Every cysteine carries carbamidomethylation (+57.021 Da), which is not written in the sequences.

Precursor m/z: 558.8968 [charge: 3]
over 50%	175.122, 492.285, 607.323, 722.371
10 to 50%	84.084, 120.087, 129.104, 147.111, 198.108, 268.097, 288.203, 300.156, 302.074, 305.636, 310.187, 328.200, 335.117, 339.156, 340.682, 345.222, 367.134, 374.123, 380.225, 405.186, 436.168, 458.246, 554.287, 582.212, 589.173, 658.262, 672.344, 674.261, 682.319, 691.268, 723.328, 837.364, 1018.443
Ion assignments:
* 607.323 = y5
* 492.285 = y4
* 175.122 = y1
* 691.268 = b6
* 837.364 = y7
* 288.203 = y2
* 328.200 = y3-NH3
* 345.222 = y3
Putative peptide: KGNM(+15.99)EDM(+15.99)DDDFGLR
Estimated confidence: almost certain, 99%
Precursor error: +1.5 ppm
Explained intensity: 33%
Bond coverage: 7 of 13
Order not fixed by the main ion series: K1-D6

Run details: Recorded for this sample: organism: Helicobacter pylori. Digestion enzyme: trypsin.